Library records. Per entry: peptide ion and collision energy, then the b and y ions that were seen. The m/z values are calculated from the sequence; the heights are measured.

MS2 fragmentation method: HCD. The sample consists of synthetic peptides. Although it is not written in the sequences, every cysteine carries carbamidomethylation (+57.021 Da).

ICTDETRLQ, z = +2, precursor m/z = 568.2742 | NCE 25
147.076:25 <y1>
260.160:5 <y2>
274.122:39 <b2>
375.170:3 <b3>
416.262:3 <y3>
511.732:32 <y8++>
517.309:9 <y4>
646.352:7 <y5>
761.379:20 <y6>
862.427:100 <y7>
876.388:3 <b7>
1022.457:21 <y8>

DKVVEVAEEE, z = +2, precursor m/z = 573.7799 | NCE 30
148.060:100 <y1>
244.129:15 <b2>
277.103:45 <y2>
343.198:21 <b3>
371.211:5 <b7++>
406.146:10 <y3>
435.732:6 <b8++>
442.266:46 <b4>
477.183:32 <y4>
571.309:41 <b5>
576.251:11 <y5>
670.377:71 <b6>
705.294:7 <y6>
741.414:46 <b7>
870.457:67 <b8>
903.431:5 <y8>
999.499:39 <b9>

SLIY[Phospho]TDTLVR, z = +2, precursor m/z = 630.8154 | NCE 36
175.119:31 <y1>
201.123:51 <b2>
274.187:10 <y2>
314.207:6 <b3>
387.271:9 <y3>
488.319:50 <y4>
530.757:20 <y8++>
557.237:2 <b4>
587.299:1 <y9++>
603.346:18 <y5>
704.394:66 <y6>
947.423:100 <y7>
1060.507:46 <y8>

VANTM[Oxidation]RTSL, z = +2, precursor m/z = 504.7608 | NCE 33
132.102:16 <y1>
171.113:70 <b2>
219.134:14 <y2>
285.156:9 <b3>
362.687:10 <y6++>
419.708:11 <y7++>
455.227:12 <y8++>
476.283:18 <y4>
623.318:35 <y5>
724.366:65 <y6>
838.409:100 <y7>
909.446:64 <y8>

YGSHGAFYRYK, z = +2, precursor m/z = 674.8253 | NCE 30
147.113:4 <y1>
221.092:6 <b2>
310.176:6 <y2>
445.183:17 <b4>
466.277:8 <y3>
502.204:9 <b5>
520.241:13 <b9++>
521.267:72 <y8++>
564.783:32 <y9++>
573.242:11 <b6>
593.294:34 <y10++>
601.773:11 <b10++>
629.341:11 <y4>
720.310:6 <b7>
776.409:30 <y5>
847.446:23 <y6>
904.468:100 <y7>
1039.474:6 <b9>
1041.526:8 <y8>
1185.580:4 <y10>

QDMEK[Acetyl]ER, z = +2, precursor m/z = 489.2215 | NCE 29
175.119:41 <y1>
244.093:26 <b2>
304.162:51 <y2>
367.679:13 <y5++>
375.133:3 <b3>
474.267:100 <y3>
603.310:83 <y4>
734.350:76 <y5>
849.377:30 <y6>

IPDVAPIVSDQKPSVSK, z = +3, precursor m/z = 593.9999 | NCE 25
211.144:5 <b2>
234.145:2 <y2>
326.171:2 <b3>
387.229:3 <y7++>
488.259:3 <y9++>
496.277:3 <b5>
517.298:5 <y5>
593.329:3 <b6>
594.335:100 <y11++>
642.862:22 <y12++>
678.380:14 <y13++>
706.413:3 <b7>
727.914:10 <y14++>
773.452:2 <y7>
785.428:25 <y15++>
805.482:2 <b8>
833.954:35 <y16++>
975.511:5 <y9>
1074.579:2 <y10>
1284.716:3 <y12>